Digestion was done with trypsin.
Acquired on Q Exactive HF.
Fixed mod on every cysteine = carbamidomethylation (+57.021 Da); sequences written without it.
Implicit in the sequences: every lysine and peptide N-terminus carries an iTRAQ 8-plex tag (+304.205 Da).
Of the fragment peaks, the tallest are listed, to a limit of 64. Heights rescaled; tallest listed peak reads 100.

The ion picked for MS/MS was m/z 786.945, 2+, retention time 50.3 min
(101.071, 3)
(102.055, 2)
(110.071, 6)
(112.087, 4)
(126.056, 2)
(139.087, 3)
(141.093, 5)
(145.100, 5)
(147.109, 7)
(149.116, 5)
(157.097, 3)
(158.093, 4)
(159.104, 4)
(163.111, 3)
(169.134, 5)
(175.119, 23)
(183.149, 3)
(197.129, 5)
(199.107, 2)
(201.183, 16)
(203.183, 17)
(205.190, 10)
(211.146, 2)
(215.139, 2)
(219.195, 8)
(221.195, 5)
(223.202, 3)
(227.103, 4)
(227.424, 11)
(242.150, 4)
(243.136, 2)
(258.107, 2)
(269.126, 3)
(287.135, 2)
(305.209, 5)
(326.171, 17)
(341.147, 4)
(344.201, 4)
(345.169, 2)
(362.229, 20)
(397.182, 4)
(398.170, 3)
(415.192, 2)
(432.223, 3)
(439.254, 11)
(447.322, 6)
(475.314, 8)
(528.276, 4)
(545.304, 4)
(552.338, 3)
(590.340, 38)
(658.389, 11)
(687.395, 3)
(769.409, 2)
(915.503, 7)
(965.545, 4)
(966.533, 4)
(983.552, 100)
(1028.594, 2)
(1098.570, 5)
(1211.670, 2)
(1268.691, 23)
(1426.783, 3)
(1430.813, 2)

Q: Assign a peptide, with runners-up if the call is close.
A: GLDPVEILQER [99%]

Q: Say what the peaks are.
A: 175.119 -> y1; 432.223 -> y3; 545.304 -> y4; 658.389 -> y5; 983.552 -> y8; 1098.570 -> y9; 1211.670 -> y10; 362.229 -> b1; 475.314 -> b2; 590.340 -> b3; 687.395 -> b4; 915.503 -> b6; 1028.594 -> b7; 158.093 -> y1-NH3; 287.135 -> y2-NH3; 415.192 -> y3-NH3; 528.276 -> y4-NH3; 769.409 -> y6-H2O; 965.545 -> y8-H2O; 966.533 -> y8-NH3; 447.322 -> a2; 169.134 -> int. PV-CO; 197.129 -> int. PV; 242.150 -> int. LQ; 258.107 -> int. QE; 326.171 -> int. LDP; 439.254 -> int. PVEI; 552.338 -> int. PVEIL; 101.071 -> immonium Q; 102.055 -> immonium E; 112.087 -> immonium R-NH3

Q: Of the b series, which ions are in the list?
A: b1, b2, b3, b4, b6 and b7.